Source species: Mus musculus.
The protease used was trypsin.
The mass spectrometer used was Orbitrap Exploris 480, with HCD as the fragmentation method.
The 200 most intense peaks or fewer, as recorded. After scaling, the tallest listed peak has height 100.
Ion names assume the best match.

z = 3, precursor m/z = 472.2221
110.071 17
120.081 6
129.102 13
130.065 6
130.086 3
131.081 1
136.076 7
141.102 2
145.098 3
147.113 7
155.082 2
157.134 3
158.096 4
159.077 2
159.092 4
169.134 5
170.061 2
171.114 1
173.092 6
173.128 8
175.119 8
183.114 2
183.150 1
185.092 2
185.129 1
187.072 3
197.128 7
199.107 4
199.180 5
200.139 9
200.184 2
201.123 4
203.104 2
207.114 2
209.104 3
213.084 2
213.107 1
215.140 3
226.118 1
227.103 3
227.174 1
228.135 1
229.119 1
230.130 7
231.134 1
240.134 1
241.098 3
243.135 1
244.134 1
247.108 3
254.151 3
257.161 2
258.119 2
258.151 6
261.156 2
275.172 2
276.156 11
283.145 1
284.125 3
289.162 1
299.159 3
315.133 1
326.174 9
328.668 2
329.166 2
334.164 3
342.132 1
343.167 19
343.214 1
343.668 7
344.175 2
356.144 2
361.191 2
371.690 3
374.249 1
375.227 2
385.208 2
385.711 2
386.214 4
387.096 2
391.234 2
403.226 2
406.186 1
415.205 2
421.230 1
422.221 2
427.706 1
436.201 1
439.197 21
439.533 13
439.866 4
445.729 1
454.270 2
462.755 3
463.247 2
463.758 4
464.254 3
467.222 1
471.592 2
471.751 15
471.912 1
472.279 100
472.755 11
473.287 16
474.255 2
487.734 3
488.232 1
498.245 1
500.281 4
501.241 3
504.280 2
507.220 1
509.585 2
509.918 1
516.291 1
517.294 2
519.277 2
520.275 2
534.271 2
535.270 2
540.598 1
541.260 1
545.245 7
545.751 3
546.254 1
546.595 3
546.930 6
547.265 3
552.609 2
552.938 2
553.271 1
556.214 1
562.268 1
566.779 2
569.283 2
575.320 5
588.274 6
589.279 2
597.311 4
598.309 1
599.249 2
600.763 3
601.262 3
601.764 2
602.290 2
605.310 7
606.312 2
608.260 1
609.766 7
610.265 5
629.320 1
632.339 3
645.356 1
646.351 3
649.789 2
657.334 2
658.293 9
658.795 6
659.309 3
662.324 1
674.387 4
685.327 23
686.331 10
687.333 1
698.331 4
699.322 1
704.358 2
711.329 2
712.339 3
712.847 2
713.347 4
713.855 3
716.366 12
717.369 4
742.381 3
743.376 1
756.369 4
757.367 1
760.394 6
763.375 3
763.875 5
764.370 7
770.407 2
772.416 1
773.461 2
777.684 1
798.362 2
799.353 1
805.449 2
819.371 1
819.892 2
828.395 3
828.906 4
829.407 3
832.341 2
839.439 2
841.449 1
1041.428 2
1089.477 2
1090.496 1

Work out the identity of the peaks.
immonium H: 110.071
y(1)-H2O: 129.102
y(1)-NH3: 130.086
y(1): 147.113
a(2): 169.134
b(2): 197.128
y(2)-H2O: 257.161
y(2): 275.172
b(3): 326.174
internal-PEN(deam): 342.132
y(6)++: 371.690
y(3): 403.226
y(11)+++: 439.197
y(11)+++ isotope: 439.533
y(11)+++ 2nd isotope: 439.866
y(8)++: 487.734
y(8)++ isotope: 488.232
y(4): 534.271
y(4) isotope: 535.270
y(9)++: 545.245
y(9)++ isotope: 545.751
y(9)++ 2nd isotope: 546.254
y(5)-NH3: 588.274
y(5)-NH3 isotope: 589.279
y(10)-H2O++: 600.763
y(10)-H2O++ isotope: 601.262
y(10)-H2O++ 2nd isotope: 601.764
y(5): 605.310
y(5) isotope: 606.312
y(10)++: 609.766
y(10)++ isotope: 610.265
y(11)-NH3++: 649.789
y(11)++: 658.293
y(11)++ isotope: 658.795
y(9): 1089.477

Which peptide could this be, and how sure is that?
VPEN(deam)TMHAMQQK
Conf.: 98%